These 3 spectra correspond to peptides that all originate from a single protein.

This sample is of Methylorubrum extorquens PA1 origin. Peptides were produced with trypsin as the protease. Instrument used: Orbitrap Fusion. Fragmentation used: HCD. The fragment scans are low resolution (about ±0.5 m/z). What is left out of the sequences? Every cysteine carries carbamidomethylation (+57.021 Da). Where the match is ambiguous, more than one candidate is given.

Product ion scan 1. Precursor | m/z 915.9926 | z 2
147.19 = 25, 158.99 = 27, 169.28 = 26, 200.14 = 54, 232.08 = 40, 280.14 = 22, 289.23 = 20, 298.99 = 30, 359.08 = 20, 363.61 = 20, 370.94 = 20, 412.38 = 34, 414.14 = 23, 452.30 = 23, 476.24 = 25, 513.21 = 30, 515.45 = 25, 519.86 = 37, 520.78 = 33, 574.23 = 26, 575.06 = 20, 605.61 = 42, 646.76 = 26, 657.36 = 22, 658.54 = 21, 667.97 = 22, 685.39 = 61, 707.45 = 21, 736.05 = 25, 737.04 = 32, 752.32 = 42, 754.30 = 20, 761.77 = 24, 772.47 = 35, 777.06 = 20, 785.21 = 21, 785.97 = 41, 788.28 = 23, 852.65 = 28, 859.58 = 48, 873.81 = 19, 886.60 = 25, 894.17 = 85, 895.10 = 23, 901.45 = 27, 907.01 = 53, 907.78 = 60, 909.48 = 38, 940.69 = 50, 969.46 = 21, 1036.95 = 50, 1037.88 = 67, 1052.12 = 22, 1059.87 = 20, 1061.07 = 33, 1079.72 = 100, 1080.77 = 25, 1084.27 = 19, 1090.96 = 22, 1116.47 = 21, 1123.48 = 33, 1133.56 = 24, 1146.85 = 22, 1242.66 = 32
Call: IFTNLYGLHSPGLEAAK
Confidence: 99%
Could also be: none found
Assigned peaks: 147.19 -> y1 | 289.23 -> y3 | 685.39 -> y7 | 772.47 -> y8 | 909.48 -> y9 | 1079.72 -> y11 | 1242.66 -> y12 | 785.97 -> y15^2 | 859.58 -> y16^2 | 476.24 -> b4 | 752.32 -> b6 | 707.45 -> b13^2 | 200.14 -> y2-18 | 513.21 -> y5-18 | 777.06 -> y15-18^2 | 907.01 -> p-18^2 | 1080.77 -> y11+i

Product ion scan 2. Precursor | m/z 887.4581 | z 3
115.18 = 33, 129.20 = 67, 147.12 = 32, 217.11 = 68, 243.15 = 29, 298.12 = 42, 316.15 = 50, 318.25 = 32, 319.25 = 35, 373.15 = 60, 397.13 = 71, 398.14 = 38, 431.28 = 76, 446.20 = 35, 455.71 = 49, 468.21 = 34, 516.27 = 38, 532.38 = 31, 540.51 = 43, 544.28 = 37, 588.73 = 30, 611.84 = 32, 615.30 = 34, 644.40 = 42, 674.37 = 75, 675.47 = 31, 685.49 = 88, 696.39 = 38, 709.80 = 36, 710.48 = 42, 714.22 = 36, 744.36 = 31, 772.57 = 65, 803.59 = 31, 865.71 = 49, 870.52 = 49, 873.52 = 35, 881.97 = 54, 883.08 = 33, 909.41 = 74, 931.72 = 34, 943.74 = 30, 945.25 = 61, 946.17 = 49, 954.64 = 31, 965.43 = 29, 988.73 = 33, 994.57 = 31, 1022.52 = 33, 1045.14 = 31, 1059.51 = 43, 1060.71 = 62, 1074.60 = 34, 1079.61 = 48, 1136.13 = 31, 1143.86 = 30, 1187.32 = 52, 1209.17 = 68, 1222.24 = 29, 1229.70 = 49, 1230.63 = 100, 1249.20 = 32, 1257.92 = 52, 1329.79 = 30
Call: MLADQDRIFTNLYGLHSPGLEAAK
Confidence: 99%
Could also be: none found
Assigned peaks: 147.12 -> y1 | 685.49 -> y7 | 772.57 -> y8 | 909.41 -> y9 | 1022.52 -> y10 | 1079.61 -> y11 | 316.15 -> b3 | 431.28 -> b4 | 674.37 -> b6 | 943.74 -> b8 | 709.80 -> b12^2 | 945.25 -> b16^2 | 988.73 -> b17^2 | 1222.24 -> b22^2 | 1257.92 -> b23^2 | 129.20 -> y1-18 | 675.47 -> b6+i

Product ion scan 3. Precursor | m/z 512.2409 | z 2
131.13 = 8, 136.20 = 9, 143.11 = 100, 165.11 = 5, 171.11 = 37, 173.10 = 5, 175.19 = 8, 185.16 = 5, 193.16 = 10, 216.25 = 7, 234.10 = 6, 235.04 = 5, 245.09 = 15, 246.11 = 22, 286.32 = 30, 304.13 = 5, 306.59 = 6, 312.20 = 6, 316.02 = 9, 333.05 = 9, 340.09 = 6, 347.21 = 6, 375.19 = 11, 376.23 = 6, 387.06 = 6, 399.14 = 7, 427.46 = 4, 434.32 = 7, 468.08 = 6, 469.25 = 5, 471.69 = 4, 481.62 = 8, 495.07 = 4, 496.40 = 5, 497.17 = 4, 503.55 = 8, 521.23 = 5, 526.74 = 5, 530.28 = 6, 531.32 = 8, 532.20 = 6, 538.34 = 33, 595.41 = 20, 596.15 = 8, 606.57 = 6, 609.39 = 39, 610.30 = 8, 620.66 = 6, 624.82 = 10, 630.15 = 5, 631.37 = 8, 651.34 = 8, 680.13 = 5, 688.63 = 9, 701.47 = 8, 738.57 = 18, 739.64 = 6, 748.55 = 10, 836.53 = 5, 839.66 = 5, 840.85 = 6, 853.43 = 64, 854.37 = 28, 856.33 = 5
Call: AVDEAYEAR
Confidence: 99%
Could also be: none found
Assigned peaks: 175.19 -> y1 | 246.11 -> y2 | 375.19 -> y3 | 538.34 -> y4 | 609.39 -> y5 | 738.57 -> y6 | 853.43 -> y7 | 171.11 -> b2 | 286.32 -> b3 | 521.23 -> y4-17 | 631.37 -> b6-18 | 143.11 -> a2 | 503.55 -> p-18^2 | 136.20 -> imm(Y) | 610.30 -> y5+i | 739.64 -> y6+i | 854.37 -> y7+i

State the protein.
NADH-quinone oxidoreductase subunit F (nuoF, A0AAX3WMA2).

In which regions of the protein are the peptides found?
MLADQDRIFTNLYGLHSPGLEAAK (1-24), IFTNLYGLHSPGLEAAK (8-24), AVDEAYEAR (139-147).

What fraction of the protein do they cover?
Of the 433 residues in the protein, the peptides cover 33, or 8%.